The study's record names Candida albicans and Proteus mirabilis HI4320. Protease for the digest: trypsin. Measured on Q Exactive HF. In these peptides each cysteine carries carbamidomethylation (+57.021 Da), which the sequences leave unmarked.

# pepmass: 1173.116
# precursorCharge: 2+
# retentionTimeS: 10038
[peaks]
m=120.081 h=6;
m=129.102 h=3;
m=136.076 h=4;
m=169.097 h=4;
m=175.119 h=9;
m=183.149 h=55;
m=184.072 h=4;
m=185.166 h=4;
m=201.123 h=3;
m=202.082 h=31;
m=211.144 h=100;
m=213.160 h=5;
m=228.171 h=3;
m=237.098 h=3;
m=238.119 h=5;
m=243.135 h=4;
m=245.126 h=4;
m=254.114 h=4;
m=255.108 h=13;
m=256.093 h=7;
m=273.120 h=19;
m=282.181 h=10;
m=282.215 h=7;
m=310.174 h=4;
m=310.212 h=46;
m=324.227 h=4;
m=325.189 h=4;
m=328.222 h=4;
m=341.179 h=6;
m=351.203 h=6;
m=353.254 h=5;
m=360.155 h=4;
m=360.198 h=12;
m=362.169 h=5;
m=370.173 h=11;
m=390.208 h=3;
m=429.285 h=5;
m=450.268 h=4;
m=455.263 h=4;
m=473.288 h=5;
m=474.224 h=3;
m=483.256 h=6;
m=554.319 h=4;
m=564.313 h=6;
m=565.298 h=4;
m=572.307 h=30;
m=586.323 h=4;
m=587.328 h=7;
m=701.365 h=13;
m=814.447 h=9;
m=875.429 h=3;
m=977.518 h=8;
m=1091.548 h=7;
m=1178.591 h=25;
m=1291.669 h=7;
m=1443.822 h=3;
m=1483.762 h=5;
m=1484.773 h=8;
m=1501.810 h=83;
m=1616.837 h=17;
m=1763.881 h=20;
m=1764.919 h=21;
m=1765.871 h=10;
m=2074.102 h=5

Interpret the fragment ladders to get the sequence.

Charge 2+ and m/z 1173.116 put the neutral mass of the precursor at 2344.217 Da.

y fragments, read from the C-terminus, starting with one water and one proton (19.018):
y1 175.119: +156.101 = R
y3 360.198: +185.079 = a gap that could be A + N, or G + Q
y4 473.288: +113.090 = L/I
y5 587.328: +114.040 = N
y6 701.365: +114.037 = N
y7 814.447: +113.082 = L/I
y8 977.518: +163.071 = Y
y9 1091.548: +114.030 = N
y10 1178.591: +87.043 = S
y11 1291.669: +113.078 = L/I
y13 1501.810: +210.141 = a gap that could be L/I + P
y14 1616.837: +115.027 = D
Subtract the last y ion from the whole peptide (MH+): 728.39 = a stretch of undetermined residues

From the N-terminus, the b series, with one proton (1.007) as its origin:
b2 202.082: +201.075 = a gap that could be N + S
b3 273.120: +71.038 = A
b4 370.173: +97.053 = P
b5 483.256: +113.083 = L/I

Between the cleavages of b 483.256 and y 1616.837, by the precursor mass: 246.14 = a gap that could be F + V

Putting the steps together: <gap 201.075>APL<gap 246.14>D<gap 210.141>LSNYLNNL<gap 185.079>R. This is not a full sequence. Read L as L or I.

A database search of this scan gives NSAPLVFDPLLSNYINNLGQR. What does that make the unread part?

NS weighs 201.075, for the gap of 201.075.
VF weighs 246.137, for the gap of 246.14.
PL weighs 210.137, for the gap of 210.141.
GQ weighs 185.080, for the gap of 185.079.
Total: 2344.218 Da calculated, 2344.217 Da from the precursor.

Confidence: 0.99
Identified fragments: immonium F = 120.08, immonium Y = 136.08, AP internal = 169.10, y1 = 175.12, PL-CO internal = 183.15, b2-H2O = 184.07, LV-CO internal = 185.17, LS internal = 201.12, b2 = 202.08, PL internal = 211.14, LV internal = 213.16, a3 = 245.13, b3-H2O = 255.11, b3-NH3 = 256.09, b3 = 273.12, APL internal = 282.18, PLV internal = 310.21, PLL internal = 324.23, FDP internal = 360.16, y3 = 360.20, VFD internal = 362.17, b4 = 370.17, a5 = 455.26, y4 = 473.29, b5 = 483.26, b6-H2O = 564.31, b6-NH3 = 565.30, PLVFD internal = 572.31, y5 = 587.33, y6 = 701.37, y7 = 814.45, y8 = 977.52, y9 = 1091.55, y10 = 1178.59, y11 = 1291.67, y13-NH3 = 1484.77, y13 = 1501.81, y14 = 1616.84, y15 = 1763.88